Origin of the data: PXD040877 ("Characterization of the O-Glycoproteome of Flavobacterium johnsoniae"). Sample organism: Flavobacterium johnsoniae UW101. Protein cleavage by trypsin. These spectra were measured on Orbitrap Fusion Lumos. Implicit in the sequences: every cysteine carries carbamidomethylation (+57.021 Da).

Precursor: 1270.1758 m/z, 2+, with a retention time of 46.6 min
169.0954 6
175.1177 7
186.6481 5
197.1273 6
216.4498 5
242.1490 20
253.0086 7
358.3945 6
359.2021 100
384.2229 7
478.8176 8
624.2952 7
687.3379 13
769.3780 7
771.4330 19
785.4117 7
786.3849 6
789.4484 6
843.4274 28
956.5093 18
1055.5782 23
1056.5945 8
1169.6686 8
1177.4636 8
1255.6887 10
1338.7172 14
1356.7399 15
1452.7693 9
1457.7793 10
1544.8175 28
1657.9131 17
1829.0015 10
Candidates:
- AAVLGANDGLLSTTSIVIGVAAADPSR [0.99]
Monoisotopic mass: 2538.3653 Da
Matched intensity: 66%
Cleavages seen: 13 of 26
Species: Flavobacterium johnsoniae
Neutral mass: 2538.337 Da
Order not shown by the fragments: A1-V3, L4-G9, S15-I16, G19-V20, A21-D24, P25-S26
Annotation:
175.1177: y1
242.1490: b3
359.2021: y3
687.3379: y7
769.3780: b9
843.4274: y9
956.5093: y10
1055.5782: y11
1255.6887: y13
1356.7399: y14
1457.7793: y15
1544.8175: y16
1657.9131: y17